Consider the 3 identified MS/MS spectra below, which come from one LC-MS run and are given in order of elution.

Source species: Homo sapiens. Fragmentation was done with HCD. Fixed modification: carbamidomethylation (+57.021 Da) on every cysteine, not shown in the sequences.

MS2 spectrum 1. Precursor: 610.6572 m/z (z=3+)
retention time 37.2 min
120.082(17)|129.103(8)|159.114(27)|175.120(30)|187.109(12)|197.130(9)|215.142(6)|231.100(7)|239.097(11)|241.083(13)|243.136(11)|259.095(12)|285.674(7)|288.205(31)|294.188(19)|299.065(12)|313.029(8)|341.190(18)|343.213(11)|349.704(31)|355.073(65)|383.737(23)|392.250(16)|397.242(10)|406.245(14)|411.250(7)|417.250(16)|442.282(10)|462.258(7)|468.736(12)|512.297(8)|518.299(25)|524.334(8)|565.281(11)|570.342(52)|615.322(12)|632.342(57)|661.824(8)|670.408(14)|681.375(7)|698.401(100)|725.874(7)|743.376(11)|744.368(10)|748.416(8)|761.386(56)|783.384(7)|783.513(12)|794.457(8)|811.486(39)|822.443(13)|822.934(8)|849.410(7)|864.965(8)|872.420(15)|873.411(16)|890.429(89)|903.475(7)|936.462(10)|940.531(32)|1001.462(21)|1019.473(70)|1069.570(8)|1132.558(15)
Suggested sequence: (+43.01)-RKLEQIEEEKESLR, fairly high
PTMs: carbamylation on the N-terminus
Calculated monoisotopic mass: 1828.9643 Da
Matched intensity: 33%
Bond coverage: 7 of 13
Measured neutral mass: 1828.950 Da
Annotated peaks:
120.082(17) unknown|129.103(8) unknown|159.114(27) unknown|175.120(30) y1|187.109(12) unknown|197.130(9) unknown|215.142(6) unknown|231.100(7) unknown|239.097(11) unknown|241.083(13) unknown|243.136(11) unknown|259.095(12) unknown|285.674(7) b4²⁺|288.205(31) y2|294.188(19) unknown|299.065(12) unknown|313.029(8) unknown|341.190(18) b5-NH3²⁺|343.213(11) unknown|349.704(31) b5²⁺|355.073(65) unknown|383.737(23) unknown|392.250(16) unknown|397.242(10) b6-H2O²⁺|406.245(14) b6²⁺|411.250(7) unknown|417.250(16) unknown|442.282(10) unknown|462.258(7) b7-NH3²⁺|468.736(12) unknown|512.297(8) unknown|518.299(25) unknown|524.334(8) unknown|565.281(11) unknown|570.342(52) b4|615.322(12) unknown|632.342(57) unknown|661.824(8) unknown|670.408(14) a5|681.375(7) b5-NH3|698.401(100) b5|725.874(7) unknown|743.376(11) y12-NH3²⁺|744.368(10) unknown|748.416(8) unknown|761.386(56) unknown|783.384(7) unknown|783.513(12) unknown|794.457(8) b6-NH3|811.486(39) b6|822.443(13) unknown|822.934(8) unknown|849.410(7) unknown|864.965(8) unknown|872.420(15) unknown|873.411(16) unknown|890.429(89) unknown|903.475(7) unknown|936.462(10) unknown|940.531(32) b7|1001.462(21) unknown|1019.473(70) unknown|1069.570(8) b8|1132.558(15) unknown

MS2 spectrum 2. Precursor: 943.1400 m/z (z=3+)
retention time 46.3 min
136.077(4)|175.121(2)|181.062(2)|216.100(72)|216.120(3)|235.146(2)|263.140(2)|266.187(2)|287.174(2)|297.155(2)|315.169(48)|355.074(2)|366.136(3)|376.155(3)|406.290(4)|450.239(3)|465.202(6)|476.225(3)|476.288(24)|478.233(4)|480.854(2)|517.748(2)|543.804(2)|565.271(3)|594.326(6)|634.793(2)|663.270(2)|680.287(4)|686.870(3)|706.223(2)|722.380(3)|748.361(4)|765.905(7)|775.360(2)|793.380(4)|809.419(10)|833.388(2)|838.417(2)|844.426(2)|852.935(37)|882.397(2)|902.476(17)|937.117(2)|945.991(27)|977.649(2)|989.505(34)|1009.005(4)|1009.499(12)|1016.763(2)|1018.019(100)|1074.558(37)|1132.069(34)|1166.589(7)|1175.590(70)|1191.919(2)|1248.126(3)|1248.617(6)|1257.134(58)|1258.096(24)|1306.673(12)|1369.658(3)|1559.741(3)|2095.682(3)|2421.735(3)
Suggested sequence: TNVYSDLGSSVSSSAGQTPRKMRHVY, high
PTMs: none
Calculated monoisotopic mass: 2826.3719 Da
Matched intensity: 86%
Bond coverage: 16 of 25
Taxon: Homo sapiens
Measured neutral mass: 2826.398 Da
Annotated peaks:
136.077(4) imm. Y|175.121(2) unknown|181.062(2) unknown|216.100(72) b2|216.120(3) unknown|235.146(2) unknown|263.140(2) y2-H2O|266.187(2) unknown|287.174(2) a3|297.155(2) b3-H2O|315.169(48) b3|355.074(2) unknown|366.136(3) unknown|376.155(3) unknown|406.290(4) unknown|450.239(3) a4|465.202(6) int. VYSD|476.225(3) unknown|476.288(24) unknown|478.233(4) b4|480.854(2) unknown|517.748(2) unknown|543.804(2) y8²⁺|565.271(3) b5|594.326(6) y9²⁺|634.793(2) unknown|663.270(2) b6-NH3|680.287(4) b6|686.870(3) y11²⁺|706.223(2) unknown|722.380(3) y12²⁺|748.361(4) unknown|765.905(7) y13²⁺|775.360(2) b7-H2O|793.380(4) b7|809.419(10) y14²⁺|833.388(2) b8-NH3|838.417(2) y23³⁺|844.426(2) y15-NH3²⁺|852.935(37) y15²⁺|882.397(2) unknown|902.476(17) y16²⁺|937.117(2) prec-H2O³⁺|945.991(27) y17²⁺|977.649(2) unknown|989.505(34) y18²⁺|1009.005(4) y19-H2O²⁺|1009.499(12) y19-NH3²⁺|1016.763(2) unknown|1018.019(100) y19²⁺|1074.558(37) y20²⁺|1132.069(34) y21²⁺|1166.589(7) y22-H2O²⁺|1175.590(70) y22²⁺|1191.919(2) unknown|1248.126(3) y23-H2O²⁺|1248.617(6) y23-NH3²⁺|1257.134(58) y23²⁺|1258.096(24) unknown|1306.673(12) y24²⁺|1369.658(3) unknown|1559.741(3) unknown|2095.682(3) unknown|2421.735(3) unknown

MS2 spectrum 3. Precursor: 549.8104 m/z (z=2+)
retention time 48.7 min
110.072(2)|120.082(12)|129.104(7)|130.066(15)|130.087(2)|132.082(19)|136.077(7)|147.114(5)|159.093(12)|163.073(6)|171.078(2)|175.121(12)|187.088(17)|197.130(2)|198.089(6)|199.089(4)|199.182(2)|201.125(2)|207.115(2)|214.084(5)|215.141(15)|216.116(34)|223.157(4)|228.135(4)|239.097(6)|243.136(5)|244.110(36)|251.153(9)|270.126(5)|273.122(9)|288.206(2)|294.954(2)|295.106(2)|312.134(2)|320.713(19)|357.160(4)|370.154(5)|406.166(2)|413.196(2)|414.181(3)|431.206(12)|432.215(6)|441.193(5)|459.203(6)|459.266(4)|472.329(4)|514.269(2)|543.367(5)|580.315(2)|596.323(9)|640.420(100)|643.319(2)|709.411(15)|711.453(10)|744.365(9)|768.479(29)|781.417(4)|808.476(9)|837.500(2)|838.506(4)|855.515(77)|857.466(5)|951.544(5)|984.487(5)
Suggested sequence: GWSGAPAALLR, high
PTMs: none
Calculated monoisotopic mass: 1097.5982 Da
Matched intensity: 58%
Bond coverage: 8 of 10
Taxon: Homo sapiens
Measured neutral mass: 1097.606 Da
Annotated peaks:
110.072(2) unknown|120.082(12) unknown|129.104(7) unknown|130.066(15) unknown|130.087(2) unknown|132.082(19) unknown|136.077(7) unknown|147.114(5) unknown|159.093(12) imm. W|163.073(6) unknown|171.078(2) unknown|175.121(12) y1|187.088(17) unknown|197.130(2) unknown|198.089(6) unknown|199.089(4) unknown|199.182(2) unknown|201.125(2) unknown|207.115(2) unknown|214.084(5) unknown|215.141(15) unknown|216.116(34) a2|223.157(4) unknown|228.135(4) unknown|239.097(6) unknown|243.136(5) unknown|244.110(36) b2|251.153(9) unknown|270.126(5) unknown|273.122(9) unknown|288.206(2) y2|294.954(2) unknown|295.106(2) unknown|312.134(2) unknown|320.713(19) y6²⁺|357.160(4) unknown|370.154(5) b4-H2O|406.166(2) unknown|413.196(2) unknown|414.181(3) unknown|431.206(12) a5|432.215(6) unknown|441.193(5) b5-H2O|459.203(6) b5|459.266(4) unknown|472.329(4) y4|514.269(2) unknown|543.367(5) y5|580.315(2) unknown|596.323(9) unknown|640.420(100) y6|643.319(2) unknown|709.411(15) unknown|711.453(10) y7|744.365(9) unknown|768.479(29) y8|781.417(4) unknown|808.476(9) unknown|837.500(2) y9-H2O|838.506(4) unknown|855.515(77) y9|857.466(5) unknown|951.544(5) unknown|984.487(5) unknown